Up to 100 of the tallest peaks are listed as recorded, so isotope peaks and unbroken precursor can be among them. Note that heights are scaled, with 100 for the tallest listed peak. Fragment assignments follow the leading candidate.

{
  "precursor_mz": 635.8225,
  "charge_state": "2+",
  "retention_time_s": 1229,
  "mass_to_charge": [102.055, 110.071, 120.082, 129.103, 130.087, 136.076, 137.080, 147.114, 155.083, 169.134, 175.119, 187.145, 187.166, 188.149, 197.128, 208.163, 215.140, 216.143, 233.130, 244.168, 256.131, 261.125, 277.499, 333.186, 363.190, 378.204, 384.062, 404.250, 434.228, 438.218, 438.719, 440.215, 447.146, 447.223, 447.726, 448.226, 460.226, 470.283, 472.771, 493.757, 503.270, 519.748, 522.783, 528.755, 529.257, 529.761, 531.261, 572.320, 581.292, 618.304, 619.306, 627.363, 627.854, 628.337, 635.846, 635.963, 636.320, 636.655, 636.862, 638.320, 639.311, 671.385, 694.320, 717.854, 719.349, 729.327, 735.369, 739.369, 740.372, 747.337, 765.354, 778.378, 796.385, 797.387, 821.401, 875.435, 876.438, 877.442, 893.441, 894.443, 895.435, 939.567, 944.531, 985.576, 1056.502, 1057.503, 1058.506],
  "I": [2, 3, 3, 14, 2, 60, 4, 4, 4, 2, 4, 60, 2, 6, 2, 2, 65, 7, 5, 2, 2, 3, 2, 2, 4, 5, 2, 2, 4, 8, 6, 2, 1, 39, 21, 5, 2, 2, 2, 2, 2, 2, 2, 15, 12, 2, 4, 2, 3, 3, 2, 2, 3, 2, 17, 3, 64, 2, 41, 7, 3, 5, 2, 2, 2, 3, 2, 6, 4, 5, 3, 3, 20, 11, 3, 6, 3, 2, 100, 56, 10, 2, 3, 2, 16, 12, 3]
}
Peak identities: 147.114: y1 +K; 363.190: y3 +SE; 434.228: y4 +A; 581.292: y5 +F; 638.320: y6 +G; 739.369: y7 +T; 796.385: y8 +G; 893.441: y9 +P; 447.223: y9²⁺; 1056.502: y10 +Y; 528.755: y10²⁺; 215.140: b2 +TL; 378.204: b3 +Y; 129.103: y1-H2O; 130.087: y1-NH3; 778.378: y8-H2O; 875.435: y9-H2O; 438.218: y9-H2O²⁺; 519.748: y10-H2O²⁺; 197.128: b2-H2O; 187.145: a2; 155.083: int. PG; 233.130: int. YP-CO; 256.131: int. PGT; 261.125: int. YP; 531.261: int. PGTGFA; 102.055: imm(E); 120.082: imm(F); 136.076: imm(Y); 137.080: imm(Y)+i; 188.149: a2+i; 216.143: b2+i; 438.719: y9-H2O²⁺+i; 447.726: y9²⁺+i; 448.226: y9²⁺+2i; 529.257: y10²⁺+i; 529.761: y10²⁺+2i; 740.372: y7+i; 797.387: y8+i; 876.438: y9-H2O+i; 877.442: y9-H2O+2i; 894.443: y9+i; 1057.503: y10+i; 1058.506: y10+2i
Candidate sequences:
1. TLYPGTGFASEK, 99%
Modified residues: none
Precursor error: +5.0 ppm
Matched intensity: 74%
Bond coverage: 9 of 11
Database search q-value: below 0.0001
Protein: Histone deacetylase 14 (DEACI_2605, A0A8S0WPI0)
Measured neutral mass: 1269.630 Da
Residues the ladder does not order: T1-L2, S10-E11

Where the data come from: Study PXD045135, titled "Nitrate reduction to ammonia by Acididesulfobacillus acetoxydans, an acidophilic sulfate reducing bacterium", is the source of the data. The sample was sourced from Acididesulfobacillus acetoxydans. The sample: strain: DSM 29876; material: cells; medium: anoxic basal medium with glycerol and yeast extract; time: mid-exponential phase; treatment: sulfate as electron acceptor (20 mM sulfate). The peptides come from proteins digested with trypsin. Instrument used: Orbitrap Exploris 480. Fragmentation used: HCD.